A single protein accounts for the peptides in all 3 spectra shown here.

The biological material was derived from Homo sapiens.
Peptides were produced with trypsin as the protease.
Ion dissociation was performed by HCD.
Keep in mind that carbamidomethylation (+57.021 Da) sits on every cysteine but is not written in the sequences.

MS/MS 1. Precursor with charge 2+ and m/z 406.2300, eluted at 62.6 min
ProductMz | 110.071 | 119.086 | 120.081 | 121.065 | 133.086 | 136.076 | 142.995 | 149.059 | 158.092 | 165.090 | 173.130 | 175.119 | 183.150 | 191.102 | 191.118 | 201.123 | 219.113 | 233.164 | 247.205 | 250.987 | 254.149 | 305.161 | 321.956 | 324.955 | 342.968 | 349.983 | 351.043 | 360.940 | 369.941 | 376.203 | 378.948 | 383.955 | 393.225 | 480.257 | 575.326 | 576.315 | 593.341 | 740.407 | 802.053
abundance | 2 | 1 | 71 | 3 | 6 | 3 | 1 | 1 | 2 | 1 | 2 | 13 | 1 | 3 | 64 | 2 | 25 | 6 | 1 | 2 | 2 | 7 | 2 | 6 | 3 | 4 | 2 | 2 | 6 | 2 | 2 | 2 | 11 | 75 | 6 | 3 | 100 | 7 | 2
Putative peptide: AFLSAFR
Reliability: 90%
Alternatives: none
Peak labels: immonium F (120.081), y1-NH3 (158.092), int. LS-CO (173.130), y1 (175.119), a2 (191.118), int. LS (201.123), b2 (219.113), y2-NH3 (305.161), y3 (393.225), y4 (480.257), y5-H2O (575.326), y5-NH3 (576.315), y5 (593.341), y6 (740.407)

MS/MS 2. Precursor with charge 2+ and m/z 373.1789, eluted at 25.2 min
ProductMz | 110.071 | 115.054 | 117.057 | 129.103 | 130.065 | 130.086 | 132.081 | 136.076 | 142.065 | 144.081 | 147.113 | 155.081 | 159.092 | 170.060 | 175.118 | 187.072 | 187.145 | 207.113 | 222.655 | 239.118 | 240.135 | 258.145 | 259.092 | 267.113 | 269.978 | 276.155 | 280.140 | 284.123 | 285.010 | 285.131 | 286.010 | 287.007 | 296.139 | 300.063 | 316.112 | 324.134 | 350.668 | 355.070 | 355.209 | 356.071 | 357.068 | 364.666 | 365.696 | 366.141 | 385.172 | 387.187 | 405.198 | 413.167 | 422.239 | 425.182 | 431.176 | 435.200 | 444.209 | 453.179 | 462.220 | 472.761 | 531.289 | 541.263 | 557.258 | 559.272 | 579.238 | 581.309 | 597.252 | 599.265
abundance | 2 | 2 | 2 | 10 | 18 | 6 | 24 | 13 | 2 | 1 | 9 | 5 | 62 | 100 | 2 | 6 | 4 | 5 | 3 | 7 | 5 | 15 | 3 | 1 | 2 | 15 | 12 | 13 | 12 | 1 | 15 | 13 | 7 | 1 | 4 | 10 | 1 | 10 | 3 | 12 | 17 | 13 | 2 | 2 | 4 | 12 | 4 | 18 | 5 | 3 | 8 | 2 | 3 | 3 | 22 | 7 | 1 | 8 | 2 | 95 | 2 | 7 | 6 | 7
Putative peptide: WPGEEK
Reliability: 99%
Alternatives: none
Peak labels: y1-H2O (129.103), y1-NH3 (130.086), y1 (147.113), immonium W (159.092), y2-H2O (258.145), y2 (276.155), y5(2+) (280.140), int. PGE (284.123), int. GEE (316.112), precursor-NH3(2+) (364.666), y3-H2O (387.187), y3 (405.198), int. PGEE (413.167), y4-H2O (444.209), y4 (462.220), y5-H2O (541.263), y5 (559.272)

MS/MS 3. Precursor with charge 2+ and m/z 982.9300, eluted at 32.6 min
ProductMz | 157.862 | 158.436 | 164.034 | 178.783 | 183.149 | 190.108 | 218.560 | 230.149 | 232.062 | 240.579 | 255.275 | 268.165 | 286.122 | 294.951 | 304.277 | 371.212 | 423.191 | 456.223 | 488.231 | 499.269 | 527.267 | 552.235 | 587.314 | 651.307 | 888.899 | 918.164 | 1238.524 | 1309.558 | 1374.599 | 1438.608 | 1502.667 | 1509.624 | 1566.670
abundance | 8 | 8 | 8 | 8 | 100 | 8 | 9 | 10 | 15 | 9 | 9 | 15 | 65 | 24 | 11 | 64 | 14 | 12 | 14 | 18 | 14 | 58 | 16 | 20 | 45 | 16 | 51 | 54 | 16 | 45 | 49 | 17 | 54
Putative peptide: MGPIGAEADENQTVEEM(ox)K
Reliability: 99%
Alternatives: none
Peak labels: y2-CH4SO (230.149), int. GPI (268.165), b3 (286.122), y3 (423.191), b5 (456.223), a6 (499.269), b6 (527.267), y4 (552.235), y5 (651.307), y16(2+) (888.899), y10 (1238.524), y11 (1309.558), y12-CH4SO (1374.599), y12 (1438.608), y14-CH4SO (1502.667), y13 (1509.624), y14 (1566.670)

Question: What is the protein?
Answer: Neuropeptide Y receptor type 2 (NPY2R, P49146).

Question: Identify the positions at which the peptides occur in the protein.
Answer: MGPIGAEADENQTVEEMK (1-18), WPGEEK (207-212), AFLSAFR (335-341).

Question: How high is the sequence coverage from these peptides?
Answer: The sequence coverage is 31 of 381 residues, equal to 8%.